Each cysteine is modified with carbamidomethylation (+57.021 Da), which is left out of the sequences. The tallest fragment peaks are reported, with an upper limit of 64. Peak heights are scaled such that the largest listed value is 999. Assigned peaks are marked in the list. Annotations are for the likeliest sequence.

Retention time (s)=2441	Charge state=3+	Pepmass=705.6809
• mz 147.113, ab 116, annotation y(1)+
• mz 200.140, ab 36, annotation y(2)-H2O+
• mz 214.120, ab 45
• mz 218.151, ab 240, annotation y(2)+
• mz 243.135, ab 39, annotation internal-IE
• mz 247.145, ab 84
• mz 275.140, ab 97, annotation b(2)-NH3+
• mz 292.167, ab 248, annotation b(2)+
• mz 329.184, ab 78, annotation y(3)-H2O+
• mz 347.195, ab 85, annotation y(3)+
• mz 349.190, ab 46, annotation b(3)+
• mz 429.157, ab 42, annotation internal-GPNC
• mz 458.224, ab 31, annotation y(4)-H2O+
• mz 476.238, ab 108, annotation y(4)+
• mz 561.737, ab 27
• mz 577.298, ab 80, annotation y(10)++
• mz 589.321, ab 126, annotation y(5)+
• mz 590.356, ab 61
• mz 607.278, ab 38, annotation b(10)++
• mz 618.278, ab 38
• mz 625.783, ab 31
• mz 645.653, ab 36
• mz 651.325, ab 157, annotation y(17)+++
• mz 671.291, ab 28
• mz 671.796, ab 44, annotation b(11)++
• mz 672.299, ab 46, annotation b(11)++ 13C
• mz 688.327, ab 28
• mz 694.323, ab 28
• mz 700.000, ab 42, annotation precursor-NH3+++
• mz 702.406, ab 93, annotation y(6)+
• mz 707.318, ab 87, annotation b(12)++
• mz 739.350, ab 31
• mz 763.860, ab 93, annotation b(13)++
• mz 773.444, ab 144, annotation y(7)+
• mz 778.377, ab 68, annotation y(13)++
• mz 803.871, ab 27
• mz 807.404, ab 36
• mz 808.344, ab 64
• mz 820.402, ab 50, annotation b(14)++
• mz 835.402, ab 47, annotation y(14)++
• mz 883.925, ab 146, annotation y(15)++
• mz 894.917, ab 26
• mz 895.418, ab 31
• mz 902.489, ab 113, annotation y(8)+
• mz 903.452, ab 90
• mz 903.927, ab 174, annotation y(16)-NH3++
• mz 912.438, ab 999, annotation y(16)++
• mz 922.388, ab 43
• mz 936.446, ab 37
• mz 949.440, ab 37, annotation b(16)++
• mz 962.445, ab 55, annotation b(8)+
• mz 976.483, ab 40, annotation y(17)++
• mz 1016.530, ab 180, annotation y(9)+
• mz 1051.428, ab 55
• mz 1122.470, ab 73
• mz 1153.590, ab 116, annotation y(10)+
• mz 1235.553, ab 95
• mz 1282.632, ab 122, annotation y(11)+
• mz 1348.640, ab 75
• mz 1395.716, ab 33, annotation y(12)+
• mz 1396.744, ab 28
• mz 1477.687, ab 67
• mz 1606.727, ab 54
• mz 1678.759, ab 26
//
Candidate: YKGPNCIEHNEALLEEAK
Est. probability: 0.99
Mods: only the fixed ones
Formula: C91H143N25O31S
Share of listed intensity explained: 77%
Backbone bonds with an ion: 17 of 17
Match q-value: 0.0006
Neutral mass: 2114.021 Da
Specificity: one end was not made by the enzyme
Order taken from the database: none

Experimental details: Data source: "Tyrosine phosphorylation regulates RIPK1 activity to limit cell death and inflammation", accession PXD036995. The sample was prepared from Homo sapiens. The digestion used trypsin. Fragmentation by HCD; spectra measured on Orbitrap Fusion.